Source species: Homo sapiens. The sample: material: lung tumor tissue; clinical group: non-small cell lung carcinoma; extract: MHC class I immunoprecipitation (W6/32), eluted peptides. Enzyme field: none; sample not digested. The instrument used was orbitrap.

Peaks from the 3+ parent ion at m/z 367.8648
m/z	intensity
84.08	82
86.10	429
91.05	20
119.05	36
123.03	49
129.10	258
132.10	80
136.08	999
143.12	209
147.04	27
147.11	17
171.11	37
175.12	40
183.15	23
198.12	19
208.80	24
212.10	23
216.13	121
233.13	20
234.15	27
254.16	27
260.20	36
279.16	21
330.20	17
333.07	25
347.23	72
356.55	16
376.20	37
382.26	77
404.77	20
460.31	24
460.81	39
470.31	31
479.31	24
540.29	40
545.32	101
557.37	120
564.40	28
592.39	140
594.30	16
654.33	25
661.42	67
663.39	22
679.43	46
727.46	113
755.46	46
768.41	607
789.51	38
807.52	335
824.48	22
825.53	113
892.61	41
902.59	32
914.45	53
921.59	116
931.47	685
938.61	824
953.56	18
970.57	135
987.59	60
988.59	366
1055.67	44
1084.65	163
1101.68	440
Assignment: GLYPNPRER, probable; or GVDSDAPILSK, outside chance
Mods: none | Calculated monoisotopic mass: 1100.5727 Da | Error: -0.1 ppm | Matched intensity: 41% | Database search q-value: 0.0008 | Species: Homo sapiens | Precursor neutral mass: 1100.573 Da
Peaks accounted for (best match):
84.08	82	?
86.10	429	imm. L/I
91.05	20	?
119.05	36	?
123.03	49	?
129.10	258	?
132.10	80	?
136.08	999	imm. Y
143.12	209	a2
147.04	27	?
147.11	17	?
171.11	37	b2
175.12	40	y1
183.15	23	?
198.12	19	?
208.80	24	?
212.10	23	int PN
216.13	121	?
233.13	20	?
234.15	27	?
254.16	27	int PR
260.20	36	?
279.16	21	y4^2+
330.20	17	?
333.07	25	?
347.23	72	?
356.55	16	?
376.20	37	y6-NH3^2+
382.26	77	?
404.77	20	?
460.31	24	?
460.81	39	?
470.31	31	?
479.31	24	?
540.29	40	y4-NH3
545.32	101	?
557.37	120	?
564.40	28	?
592.39	140	?
594.30	16	int PNPRE
654.33	25	y5-NH3
661.42	67	?
663.39	22	?
679.43	46	?
727.46	113	?
755.46	46	?
768.41	607	y6
789.51	38	?
807.52	335	?
824.48	22	?
825.53	113	?
892.61	41	?
902.59	32	?
914.45	53	y7-NH3
921.59	116	?
931.47	685	y7
938.61	824	?
953.56	18	?
970.57	135	?
987.59	60	?
988.59	366	?
1055.67	44	?
1084.65	163	?
1101.68	440	?